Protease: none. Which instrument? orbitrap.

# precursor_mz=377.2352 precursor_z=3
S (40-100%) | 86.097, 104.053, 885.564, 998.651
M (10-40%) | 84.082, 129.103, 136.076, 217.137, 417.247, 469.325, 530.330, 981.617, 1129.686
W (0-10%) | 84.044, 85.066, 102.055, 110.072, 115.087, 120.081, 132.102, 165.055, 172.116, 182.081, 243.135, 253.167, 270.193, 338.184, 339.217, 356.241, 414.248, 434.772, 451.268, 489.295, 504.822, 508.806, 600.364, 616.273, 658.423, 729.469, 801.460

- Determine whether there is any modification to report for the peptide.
  Nope.

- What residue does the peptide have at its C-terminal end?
  Leucine or isoleucine, L/I.

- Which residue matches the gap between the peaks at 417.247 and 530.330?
  Taking the difference yields 113.083, in agreement with leucine or isoleucine (L/I), residue mass 113.084.

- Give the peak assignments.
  {"132.102": "y1 +L", "417.247": "y3 +RE", "530.330": "y4 +I", "658.423": "y5 +K", "729.469": "y6 +A", "885.564": "y7 +R", "998.651": "y8 +L", "600.364": "b5", "243.135": "y2-H2O", "434.772": "y7-NH3(2+)", "981.617": "y8-NH3", "217.137": "a2", "1129.686": "p", "270.193": "LR internal", "356.241": "RAK internal", "469.325": "LRAK internal", "84.044": "imm. E-H2O", "84.082": "imm. K-NH3", "86.097": "imm. L/I", "102.055": "imm. E", "104.053": "imm. M"}

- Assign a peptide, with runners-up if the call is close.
  * MLRAKIREL	firm

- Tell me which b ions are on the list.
  b5.

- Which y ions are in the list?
  y1, y3, y4, y5, y6, y7 and y8.

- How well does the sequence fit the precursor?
  With a calculated m/z of 377.2340, the error comes to +3.2 ppm.